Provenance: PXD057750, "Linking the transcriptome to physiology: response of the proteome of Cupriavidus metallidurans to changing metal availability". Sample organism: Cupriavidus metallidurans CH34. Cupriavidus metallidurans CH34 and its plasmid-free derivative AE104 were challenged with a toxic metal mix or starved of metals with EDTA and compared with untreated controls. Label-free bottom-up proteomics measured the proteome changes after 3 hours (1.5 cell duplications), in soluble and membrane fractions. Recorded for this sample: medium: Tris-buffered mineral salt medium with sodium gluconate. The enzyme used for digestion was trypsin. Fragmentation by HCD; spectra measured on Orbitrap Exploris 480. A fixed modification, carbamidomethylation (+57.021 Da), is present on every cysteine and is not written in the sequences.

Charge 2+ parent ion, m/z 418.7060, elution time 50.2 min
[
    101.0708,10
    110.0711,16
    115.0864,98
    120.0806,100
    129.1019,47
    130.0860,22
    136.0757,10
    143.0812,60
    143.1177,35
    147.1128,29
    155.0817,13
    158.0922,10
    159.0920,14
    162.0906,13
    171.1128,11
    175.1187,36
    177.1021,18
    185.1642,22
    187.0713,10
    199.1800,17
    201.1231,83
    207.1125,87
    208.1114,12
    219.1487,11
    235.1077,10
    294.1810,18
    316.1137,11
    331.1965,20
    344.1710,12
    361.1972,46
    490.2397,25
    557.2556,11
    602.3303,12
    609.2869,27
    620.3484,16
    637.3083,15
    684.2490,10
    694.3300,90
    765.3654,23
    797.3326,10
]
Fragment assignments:
175.1187 y1 +R
361.1972 y2 +W
490.2397 y3 +E
637.3083 y4 +F
694.3300 y5 +G
765.3654 y6 +A
143.0812 b2 +AA
158.0922 y1-NH3
344.1710 y2-NH3
115.0864 a2
120.0806 imm. F
159.0920 imm. W
Ranking:
1) AAGFEWR (near certain)
Elemental formula: C39H53N11O10
Error: -0.3 ppm
Bond coverage: 6 of 6
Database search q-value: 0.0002
Protein: 3-isopropylmalate dehydratase large subunit (leuC, Q1LKH4)
Neutral mass: 835.397 Da